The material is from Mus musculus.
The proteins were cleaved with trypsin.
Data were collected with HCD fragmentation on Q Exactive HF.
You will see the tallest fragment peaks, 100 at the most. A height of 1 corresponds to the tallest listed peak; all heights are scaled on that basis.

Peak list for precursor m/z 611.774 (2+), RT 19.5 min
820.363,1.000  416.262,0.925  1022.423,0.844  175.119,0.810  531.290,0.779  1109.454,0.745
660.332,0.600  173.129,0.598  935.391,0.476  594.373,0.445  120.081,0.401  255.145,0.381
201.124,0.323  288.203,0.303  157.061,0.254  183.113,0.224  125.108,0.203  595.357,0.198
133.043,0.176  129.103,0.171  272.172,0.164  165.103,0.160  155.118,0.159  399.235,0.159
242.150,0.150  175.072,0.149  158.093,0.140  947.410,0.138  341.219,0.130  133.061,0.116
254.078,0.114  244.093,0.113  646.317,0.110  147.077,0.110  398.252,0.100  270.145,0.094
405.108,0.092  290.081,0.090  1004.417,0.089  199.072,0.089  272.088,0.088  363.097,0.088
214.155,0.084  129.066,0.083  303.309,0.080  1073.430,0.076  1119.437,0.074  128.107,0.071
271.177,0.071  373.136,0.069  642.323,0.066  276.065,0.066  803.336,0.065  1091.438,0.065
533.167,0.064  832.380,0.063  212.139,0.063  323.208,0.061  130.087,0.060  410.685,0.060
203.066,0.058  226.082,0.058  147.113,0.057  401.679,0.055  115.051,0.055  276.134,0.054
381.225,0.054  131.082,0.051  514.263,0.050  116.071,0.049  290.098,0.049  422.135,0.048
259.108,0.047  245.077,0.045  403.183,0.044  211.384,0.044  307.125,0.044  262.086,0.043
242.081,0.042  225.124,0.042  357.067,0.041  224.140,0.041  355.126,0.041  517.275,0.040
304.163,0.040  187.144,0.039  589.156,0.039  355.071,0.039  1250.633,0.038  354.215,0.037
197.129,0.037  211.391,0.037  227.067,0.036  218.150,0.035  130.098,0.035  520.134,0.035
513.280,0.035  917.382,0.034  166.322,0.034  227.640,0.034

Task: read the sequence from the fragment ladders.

For the precursor at m/z 611.774 in charge state 2+, the neutral mass is 1221.533 Da.

y ladder, read from the C-terminal end, beginning with water plus a proton (19.018):
y1 175.119: +156.101 = R
y2 288.203: +113.084 = L/I
y3 416.262: +128.059 = Q
y4 531.290: +115.028 = D
y5 660.332: +129.042 = E
y6 820.363: +160.031 = C(+57.02)
y7 935.391: +115.028 = D
y8 1022.423: +87.032 = S
y9 1109.454: +87.031 = S
Last y ion to whole peptide (MH+): 113.09 = L/I

b ions: N-terminus first, starting mass one proton (1.007):
b2 201.124: +200.117 = a mass that would fit L/I + S, or T + V
b4 403.183: +202.059 = a mass that would fit A + M, or D + S

The matching peptide is LSSDC(cam)EDQIR; 1221.530 Da is its calculated mass. Note that the steps do not separate L from I.

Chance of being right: 99%
Ions assigned: y1 at 175.119 | y2 at 288.203 | y3 at 416.262 | y4 at 531.290 | y5 at 660.332 | y6 at 820.363 | y6²⁺ at 410.685 | y7 at 935.391 | y8 at 1022.423 | y9 at 1109.454 | b2 at 201.124 | b4 at 403.183 | y1-NH3 at 158.093 | y2-NH3 at 271.177 | y3-H2O at 398.252 | y3-NH3 at 399.235 | y4-H2O at 513.280 | y4-NH3 at 514.263 | y5-H2O at 642.323 | y6-NH3 at 803.336 | y6-H2O²⁺ at 401.679 | y7-H2O at 917.382 | y8-H2O at 1004.417 | y9-H2O at 1091.438 | b2-H2O at 183.113 | b3-H2O at 270.145 | a2 at 173.129 | SS-CO internal at 147.077 | SS-H2O internal at 157.061 | SS internal at 175.072 | SD internal at 203.066 | QI-CO internal at 214.155 | ED-H2O internal at 227.067 | QI internal at 242.150 | DQ internal at 244.093 | ED internal at 245.077 | C(cam)E-CO internal at 262.086 | SSD-H2O internal at 272.088 | DC(cam) internal at 276.065 | C(cam)E internal at 290.081 | SSD internal at 290.098 | EDQ-H2O internal at 355.126 | SDC(cam) internal at 363.097 | EDQ internal at 373.136 | DC(cam)E internal at 405.108 | DC(cam)ED internal at 520.134 | C(cam)EDQ internal at 533.167 | imm C(cam) at 133.043